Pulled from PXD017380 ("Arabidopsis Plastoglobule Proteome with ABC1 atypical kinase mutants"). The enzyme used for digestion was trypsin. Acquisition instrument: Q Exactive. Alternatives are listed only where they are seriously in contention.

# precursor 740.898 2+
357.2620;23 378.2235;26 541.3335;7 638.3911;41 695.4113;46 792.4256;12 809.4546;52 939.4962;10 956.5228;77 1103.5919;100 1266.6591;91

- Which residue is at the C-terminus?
  K (lysine).

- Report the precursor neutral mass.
  Using (m/z − 1.00728) × 2, the mass is 1479.781 Da.

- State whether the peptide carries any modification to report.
  No reportable modification.

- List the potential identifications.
  1. TLYFFNGPPSPLK: firm

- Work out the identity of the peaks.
  541.3335	y5
638.3911	y6
695.4113	y7
792.4256	y8-NH3
809.4546	y8
939.4962	y9-NH3
956.5228	y9
1103.5919	y10
1266.6591	y11

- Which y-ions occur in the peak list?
  y5, y6, y7, y8, y9, y10 and y11.